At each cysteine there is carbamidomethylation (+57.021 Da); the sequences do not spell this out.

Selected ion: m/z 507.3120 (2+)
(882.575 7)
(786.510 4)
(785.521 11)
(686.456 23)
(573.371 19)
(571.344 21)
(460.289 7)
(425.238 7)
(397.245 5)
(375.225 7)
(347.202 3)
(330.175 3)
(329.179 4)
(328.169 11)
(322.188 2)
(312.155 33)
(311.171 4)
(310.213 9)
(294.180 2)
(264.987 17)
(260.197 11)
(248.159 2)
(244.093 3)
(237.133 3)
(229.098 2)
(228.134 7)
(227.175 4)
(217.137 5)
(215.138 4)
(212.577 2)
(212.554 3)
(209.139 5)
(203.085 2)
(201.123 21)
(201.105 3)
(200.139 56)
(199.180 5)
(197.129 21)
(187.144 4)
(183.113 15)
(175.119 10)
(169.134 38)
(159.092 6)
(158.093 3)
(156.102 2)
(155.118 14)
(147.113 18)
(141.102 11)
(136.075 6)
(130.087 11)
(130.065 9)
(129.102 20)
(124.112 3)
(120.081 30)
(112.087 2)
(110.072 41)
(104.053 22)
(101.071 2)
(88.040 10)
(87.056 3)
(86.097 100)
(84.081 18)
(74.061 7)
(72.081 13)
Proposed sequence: MPVIILTAR 50%; else MPVILLTAR 50%
Observed mass: 1012.609 Da
Labelled peaks (top candidate):
| m/z | ion |
|---|---|
| 175.12 | y1 |
| 347.20 | y3 |
| 460.29 | y4 |
| 573.37 | y5 |
| 686.46 | y6 |
| 785.52 | y7 |
| 882.58 | y8 |
| 229.10 | b2 |
| 328.17 | b3 |
| 158.09 | y1-NH3 |
| 330.18 | y3-NH3 |
| 201.11 | a2 |
| 310.21 | internal PVI |
| 72.08 | V immonium |
| 74.06 | T immonium |
| 86.10 | L/I immonium |
| 104.05 | M immonium |
| 112.09 | R-NH3 immonium |

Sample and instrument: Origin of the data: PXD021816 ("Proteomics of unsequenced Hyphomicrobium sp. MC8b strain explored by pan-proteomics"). Sample: Hyphomicrobium sp. MC8b. Recorded for this sample: strain: MC8b; material: cells; medium: mineral minimal medium; time: exponential phase; genome: PRJEB40967. Protease used: trypsin. Instrument of acquisition: Q Exactive HF.